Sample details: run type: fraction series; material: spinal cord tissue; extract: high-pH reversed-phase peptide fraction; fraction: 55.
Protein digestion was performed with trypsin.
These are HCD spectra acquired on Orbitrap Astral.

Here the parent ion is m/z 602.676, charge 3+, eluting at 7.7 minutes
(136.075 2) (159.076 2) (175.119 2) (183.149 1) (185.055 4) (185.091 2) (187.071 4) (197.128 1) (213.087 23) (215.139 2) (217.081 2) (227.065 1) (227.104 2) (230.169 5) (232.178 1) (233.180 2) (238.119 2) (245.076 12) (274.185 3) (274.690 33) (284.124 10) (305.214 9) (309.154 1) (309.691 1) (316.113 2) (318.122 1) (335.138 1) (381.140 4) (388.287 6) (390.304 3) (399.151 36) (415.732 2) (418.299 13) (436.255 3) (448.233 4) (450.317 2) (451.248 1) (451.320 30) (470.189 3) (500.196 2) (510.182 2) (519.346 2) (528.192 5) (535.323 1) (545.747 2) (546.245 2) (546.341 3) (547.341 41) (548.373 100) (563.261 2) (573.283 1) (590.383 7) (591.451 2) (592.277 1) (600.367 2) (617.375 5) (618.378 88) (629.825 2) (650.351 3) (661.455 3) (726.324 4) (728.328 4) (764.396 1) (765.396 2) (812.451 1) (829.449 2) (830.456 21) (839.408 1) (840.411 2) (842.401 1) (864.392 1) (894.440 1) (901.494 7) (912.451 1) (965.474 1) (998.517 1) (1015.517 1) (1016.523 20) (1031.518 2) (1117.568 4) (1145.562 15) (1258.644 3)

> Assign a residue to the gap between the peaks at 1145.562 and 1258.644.
They sit 113.082 apart, and that matches leucine or isoleucine (L/I) (residue mass 113.084).

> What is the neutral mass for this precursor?
Multiplying (m/z − 1.00728) by 3 gives a neutral mass of 1805.006 Da.

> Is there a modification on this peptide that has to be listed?
Yes, a TMTpro tag on the N-terminus and a TMTpro tag on K11.

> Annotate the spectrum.
y1+ +K(+304.21) 451.32
y2+ +P 548.37
y2++ 274.69
y3+ +L 661.46
b1+ +(+304.21)-L 418.30
b2+ +E 547.34
b3+ +A 618.38
b5+ +PD 830.46
b6+ +A 901.49
b7+ +D 1016.52
b8+ +E 1145.56
b9+ +L 1258.64
b3-H2O+ 600.37
b5-H2O+ 812.45
b7-H2O+ 998.52
a1+ 390.30
a2+ 519.35
a3+ 590.38
a8+ 1117.57
int. DA-CO 159.08
int. PD-CO 185.09
int. DA 187.07
int. PD 213.09
int. DE-CO 217.08
int. DE-H2O 227.07
int. DE 245.08
int. APD 284.12
int. ADE 316.11
int. PDAD 399.15
int. PDADE 528.19
whole tag 305.21

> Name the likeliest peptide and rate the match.
(+304.21)-LEAPDADELPK(+304.21)
Certainty: very high

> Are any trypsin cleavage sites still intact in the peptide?
None.

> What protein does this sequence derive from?
Aconitate hydratase, mitochondrial (ACO2, Q99798), residues 524 to 534.

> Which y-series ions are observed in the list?
y1, y2 and y3.

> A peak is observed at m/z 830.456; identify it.
At m/z 830.456: b5+, corresponding to the first 5 residues (LEAPD), charge 1+.